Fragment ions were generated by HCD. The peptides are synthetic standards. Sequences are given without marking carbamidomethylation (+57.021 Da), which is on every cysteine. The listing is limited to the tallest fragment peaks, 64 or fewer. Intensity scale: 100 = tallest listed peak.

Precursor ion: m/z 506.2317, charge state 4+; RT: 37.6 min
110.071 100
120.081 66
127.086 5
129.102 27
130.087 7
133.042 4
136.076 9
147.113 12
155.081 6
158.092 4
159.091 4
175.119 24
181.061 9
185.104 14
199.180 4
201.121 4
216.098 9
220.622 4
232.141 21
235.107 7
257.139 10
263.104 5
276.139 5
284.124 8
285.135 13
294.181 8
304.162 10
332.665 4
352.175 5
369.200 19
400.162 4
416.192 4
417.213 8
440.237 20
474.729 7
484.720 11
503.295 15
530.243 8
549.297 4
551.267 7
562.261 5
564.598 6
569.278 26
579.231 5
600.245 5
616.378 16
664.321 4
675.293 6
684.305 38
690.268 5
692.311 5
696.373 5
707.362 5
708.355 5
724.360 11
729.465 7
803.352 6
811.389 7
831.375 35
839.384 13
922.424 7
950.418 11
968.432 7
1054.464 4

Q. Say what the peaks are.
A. 175.119 y1 | 232.141 y2 | 369.200 y3 | 185.104 y3^2 | 440.237 y4 | 220.622 y4^2 | 569.278 y5 | 684.305 y6 | 831.375 y7 | 416.192 y7^2 | 968.432 y8 | 484.720 y8^2 | 564.598 y13^3 | 216.098 b2 | 158.092 y1-NH3 | 352.175 y3-NH3 | 551.267 y5-H2O | 276.139 y5-H2O^2 | 950.418 y8-H2O | 235.107 int DF-CO | 257.139 int FH-CO | 263.104 int DF | 285.135 int FH | 400.162 int HFD | 579.231 int DFRC | 110.071 immonium H | 120.081 immonium F | 133.042 immonium C(cam)

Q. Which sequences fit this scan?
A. SQDFRCLFHFDEAHGR (almost certain)

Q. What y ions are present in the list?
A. y1, y2, y3, y4, y5, y6, y7, y8 and y13.

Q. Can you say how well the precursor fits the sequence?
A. The deviation from the calculated m/z of 506.2313 is +0.7 ppm.

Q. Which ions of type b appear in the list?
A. b2.